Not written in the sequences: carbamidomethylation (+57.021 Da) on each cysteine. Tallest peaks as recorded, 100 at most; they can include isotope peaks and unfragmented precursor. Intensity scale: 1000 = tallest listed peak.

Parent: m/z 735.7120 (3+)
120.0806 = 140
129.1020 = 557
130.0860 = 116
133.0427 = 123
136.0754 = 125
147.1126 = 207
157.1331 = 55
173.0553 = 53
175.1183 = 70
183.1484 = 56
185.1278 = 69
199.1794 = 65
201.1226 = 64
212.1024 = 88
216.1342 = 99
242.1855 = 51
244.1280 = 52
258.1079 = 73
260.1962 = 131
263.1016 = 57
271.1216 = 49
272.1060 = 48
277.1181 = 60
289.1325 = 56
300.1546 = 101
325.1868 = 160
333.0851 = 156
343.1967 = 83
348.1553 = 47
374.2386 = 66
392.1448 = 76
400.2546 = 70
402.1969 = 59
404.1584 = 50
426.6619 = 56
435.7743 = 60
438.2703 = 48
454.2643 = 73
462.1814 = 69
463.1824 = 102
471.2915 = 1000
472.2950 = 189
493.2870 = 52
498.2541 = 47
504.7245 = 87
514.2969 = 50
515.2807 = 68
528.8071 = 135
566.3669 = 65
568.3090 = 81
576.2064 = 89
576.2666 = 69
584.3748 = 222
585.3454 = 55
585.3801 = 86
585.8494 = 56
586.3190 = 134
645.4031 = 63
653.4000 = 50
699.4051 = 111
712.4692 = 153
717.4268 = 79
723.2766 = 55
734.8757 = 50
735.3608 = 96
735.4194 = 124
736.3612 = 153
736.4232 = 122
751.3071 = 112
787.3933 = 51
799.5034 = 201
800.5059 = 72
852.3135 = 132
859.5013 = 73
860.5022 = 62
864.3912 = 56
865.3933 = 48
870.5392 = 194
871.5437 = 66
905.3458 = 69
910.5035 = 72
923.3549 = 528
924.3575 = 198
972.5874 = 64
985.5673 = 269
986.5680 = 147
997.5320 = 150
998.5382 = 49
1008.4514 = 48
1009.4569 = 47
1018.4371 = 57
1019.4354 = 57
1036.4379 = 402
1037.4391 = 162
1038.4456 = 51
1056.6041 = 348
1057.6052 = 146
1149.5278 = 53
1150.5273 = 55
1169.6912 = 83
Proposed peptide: GDCKDFEALLADASKLPNLK
P(correct): 99%
Modifications: only the fixed ones; Chemical formula: C96H157N25O32S; Theoretical neutral mass: 2204.1147 Da; Mass error: -0.2 ppm; Share of listed intensity explained: 75%; Cleavages seen: 17 of 19; Species: Homo sapiens; Observed mass: 2204.114 Da
Identified fragments: [(147.1126, "y1"), (260.1962, "y2"), (374.2386, "y3"), (471.2915, "y4"), (584.3748, "y5"), (712.4692, "y6"), (799.5034, "y7"), (400.2546, "y7²⁺"), (870.5392, "y8"), (435.7743, "y8²⁺"), (985.5673, "y9"), (493.2870, "y9²⁺"), (1056.6041, "y10"), (528.8071, "y10²⁺"), (1169.6912, "y11"), (585.3454, "y11²⁺"), (173.0553, "b2"), (333.0851, "b3"), (576.2064, "b5"), (723.2766, "b6"), (852.3135, "b7"), (426.6619, "b7²⁺"), (923.3549, "b8"), (462.1814, "b8²⁺"), (1036.4379, "b9"), (1149.5278, "b10"), (129.1020, "y1-H2O"), (130.0860, "y1-NH3"), (242.1855, "y2-H2O"), (454.2643, "y4-NH3"), (905.3458, "b8-H2O"), (1018.4371, "b9-H2O"), (157.1331, "int(AL-CO)"), (185.1278, "int(AL)"), (212.1024, "int(PN)"), (216.1342, "int(SK)"), (244.1280, "int(KD)"), (258.1079, "int(ADA)"), (263.1016, "int(DF)"), (277.1181, "int(FE)"), (289.1325, "int(CK)"), (300.1546, "int(LAD)"), (325.1868, "int(LPN)"), (348.1553, "int(FEA)"), (392.1448, "int(DFE)"), (402.1969, "int(DASK)"), (404.1584, "int(DCK)"), (438.2703, "int(LPNL)"), (463.1824, "int(DFEA)"), (120.0806, "imm. F"), (133.0427, "imm. C(cam)"), (472.2950, "y4 13C"), (585.3801, "y5 13C"), (585.8494, "y11²⁺ 13C"), (800.5059, "y7 13C"), (871.5437, "y8 13C"), (924.3575, "b8 13C"), (986.5680, "y9 13C"), (1019.4354, "b9-H2O 13C"), (1037.4391, "b9 13C"), (1038.4456, "b9 13C2"), (1057.6052, "y10 13C"), (1150.5273, "b10 13C")]

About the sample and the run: The sample was prepared from Homo sapiens. The sample: clinical group: histologically normal; time: fetal; material: ovary; extract: basic reversed-phase peptide fractionation; method: basic reversed-phase fractionation, LTQ Orbitrap Elite; fraction: 16. Proteins were digested with trypsin. How were the ions fragmented? By HCD.